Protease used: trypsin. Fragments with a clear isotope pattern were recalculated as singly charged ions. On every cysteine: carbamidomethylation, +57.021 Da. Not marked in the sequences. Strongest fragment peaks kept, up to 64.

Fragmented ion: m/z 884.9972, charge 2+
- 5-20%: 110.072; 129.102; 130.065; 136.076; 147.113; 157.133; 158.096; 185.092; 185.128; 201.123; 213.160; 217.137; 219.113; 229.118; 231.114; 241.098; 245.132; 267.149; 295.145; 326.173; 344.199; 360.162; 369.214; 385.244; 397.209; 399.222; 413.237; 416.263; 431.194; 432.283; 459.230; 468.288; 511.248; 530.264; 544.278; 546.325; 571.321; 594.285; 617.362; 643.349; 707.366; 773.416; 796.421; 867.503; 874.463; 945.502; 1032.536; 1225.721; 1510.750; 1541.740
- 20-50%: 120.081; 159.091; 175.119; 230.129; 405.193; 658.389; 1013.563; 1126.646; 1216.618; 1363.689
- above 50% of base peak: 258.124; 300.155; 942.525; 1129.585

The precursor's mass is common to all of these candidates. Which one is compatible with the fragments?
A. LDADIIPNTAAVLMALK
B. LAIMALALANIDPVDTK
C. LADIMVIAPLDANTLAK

C; LADIMVIAPLDANTLAK. Matched b and y ion counts: 3 for A, 2 for B and 13 for C.

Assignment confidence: 99%
Ions assigned:
147.113  y1
432.283  y4
546.325  y5
617.362  y6
942.525  y9
1013.563  y10
1126.646  y11
1225.721  y12
185.128  b2
300.155  b3
413.237  b4
544.278  b5
643.349  b6
129.102  y1-H2O
201.123  y2-NH3
157.133  a2
385.244  a4
326.173  internal PLD
344.199  internal IMV
397.209  internal APLD
431.194  internal ADIM
459.230  internal DIMV
511.248  internal PLDAN